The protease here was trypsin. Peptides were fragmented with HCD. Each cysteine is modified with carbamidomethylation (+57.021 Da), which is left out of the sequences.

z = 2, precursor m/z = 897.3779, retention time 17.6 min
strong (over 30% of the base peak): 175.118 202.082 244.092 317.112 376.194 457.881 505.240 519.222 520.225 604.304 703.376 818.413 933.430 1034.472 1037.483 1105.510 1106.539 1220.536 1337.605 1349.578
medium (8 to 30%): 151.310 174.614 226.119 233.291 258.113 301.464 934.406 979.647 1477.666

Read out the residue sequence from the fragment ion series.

The precursor ion at m/z 897.3779 carries charge 2+, so its neutral mass is 1792.741 Da.

Series: y; read from: C-terminus; start: water plus a proton (19.018):
y1 175.118: +156.100 = R
y3 376.194: +201.076 = perhaps N + S (order unknown)
y4 505.240: +129.046 = E
y5 604.304: +99.064 = V
y6 703.376: +99.072 = V
y7 818.413: +115.037 = D
y8 933.430: +115.017 = D
y9 1034.472: +101.042 = T
y10 1105.510: +71.038 = A
y11 1220.536: +115.026 = D
y12 1349.578: +129.042 = E
Final y -> MH+: 444.17 = an unresolved gap

Reading from the N-terminal end, the b series starts at a proton (1.007):
b2 202.082: +201.075 = perhaps N + S (order unknown)
b3 317.112: +115.030 = D

Across the two ladders, b 317.112 to the complement of y 1349.578: 128.07 = Q

What the steps support is {201.075}DQEDATDDVVE{201.076}R; they leave the rest open.

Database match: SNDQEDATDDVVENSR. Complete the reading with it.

201.075 Da is SN, whose residues add up to 201.075.
201.076 Da is NS, whose residues add up to 201.075.
Calculated mass 1792.735 Da; observed 1792.741 Da.

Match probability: 99%
Peaks accounted for: 175.118 [y1] | 202.082 [b2] | 244.092 [internal-DQ] | 317.112 [b3] | 376.194 [y3] | 505.240 [y4] | 604.304 [y5] | 703.376 [y6] | 818.413 [y7] | 933.430 [y8] | 1034.472 [y9] | 1105.510 [y10] | 1220.536 [y11] | 1349.578 [y12] | 1477.666 [y13]